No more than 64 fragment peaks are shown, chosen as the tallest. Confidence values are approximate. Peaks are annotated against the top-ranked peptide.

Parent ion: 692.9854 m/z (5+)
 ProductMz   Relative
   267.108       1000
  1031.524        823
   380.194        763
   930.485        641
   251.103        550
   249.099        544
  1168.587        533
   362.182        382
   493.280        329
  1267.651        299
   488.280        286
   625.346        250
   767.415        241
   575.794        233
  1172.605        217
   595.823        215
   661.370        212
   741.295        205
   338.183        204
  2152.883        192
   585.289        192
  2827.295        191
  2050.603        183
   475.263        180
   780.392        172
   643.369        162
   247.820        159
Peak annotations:
mz,ion
488.280,y4
625.346,y5 +H
767.415,y7 +AA
930.485,y8 +Y
1031.524,y9 +T
1168.587,y10 +H
1267.651,y11 +V
267.108,b2 +EH
380.194,b3 +L
493.280,b4 +L
661.370,b18^3+
575.794,y10-H2O^2+
249.099,b2-H2O
362.182,b3-H2O
475.263,b4-H2O
338.183,internal ISH
Sequence: EHLLVSIPLLISHLEAESIVVHTYAAHALER (prob. 90%)
Formula: C158H254N42O45; Precursor error: +0.8 ppm; Share of listed intensity explained: 74%; Source protein: Exportin-2 (Cse1l, Q9ERK4); Taxon: Mus musculus; Stretches of unproven order: E1-H2, V5-S18, I19-V20, A28-R31

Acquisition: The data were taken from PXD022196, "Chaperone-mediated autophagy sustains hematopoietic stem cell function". Biological source: Mus musculus. Experimental condition: material: LSK cells (Lin- Sca-1+ c-Kit+ hematopoietic stem and progenitor cells); method: GeLC-MS/MS, Q Exactive HF, positive ion mode; fraction: gel band 04. The proteins had been digested by trypsin.